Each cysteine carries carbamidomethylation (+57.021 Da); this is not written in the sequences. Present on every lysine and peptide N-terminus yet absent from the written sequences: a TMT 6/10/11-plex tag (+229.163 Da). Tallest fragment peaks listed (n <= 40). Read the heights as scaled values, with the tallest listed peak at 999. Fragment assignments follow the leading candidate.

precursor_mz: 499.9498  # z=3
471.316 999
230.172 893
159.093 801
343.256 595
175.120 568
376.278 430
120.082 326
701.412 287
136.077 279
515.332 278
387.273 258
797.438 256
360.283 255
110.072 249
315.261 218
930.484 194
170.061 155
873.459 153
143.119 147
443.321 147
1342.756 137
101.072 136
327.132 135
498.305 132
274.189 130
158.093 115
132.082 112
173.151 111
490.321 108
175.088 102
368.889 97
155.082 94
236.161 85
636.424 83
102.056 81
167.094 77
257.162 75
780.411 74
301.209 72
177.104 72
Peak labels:
Q immonium 101.072
PG internal 155.082
y1-NH3 158.093
W immonium 159.093
y1 175.120
whole tag 230.172
y2-NH3 257.162
y2 274.189
a1 315.261
PGGD internal 327.132
b1 343.256
y3 387.273
a2 443.321
b2 471.316
y4-NH3 498.305
y4 515.332
y5 701.412
b6-NH3 780.411
b6 797.438
y7 873.459
y8 930.484
Top hit: LQPGGDWQIVR [99%]
Modifications: only the fixed ones; Molecular formula: C65[13C]4H109N18[15N]O18; Calculated monoisotopic mass: 1496.8303 Da; Mass error: -1.8 ppm; Explained intensity: 69%; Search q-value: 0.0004; Source protein: Pyridoxine/pyridoxamine 5'-phosphate oxidase (pdxH, Q0K7Z0); Protein positions: 199-209; Protein's organism: Cupriavidus necator; Stretches of unproven order: G5-D6

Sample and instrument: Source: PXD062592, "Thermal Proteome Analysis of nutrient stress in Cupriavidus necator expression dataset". Derived from Cupriavidus necator H16. Sample conditions: strain: H16; material: cells. Protein digestion was performed with trypsin. Instrument | Q Exactive. Multiply charged fragments may be listed at their singly charged m/z, since the data were charge-deconvoluted.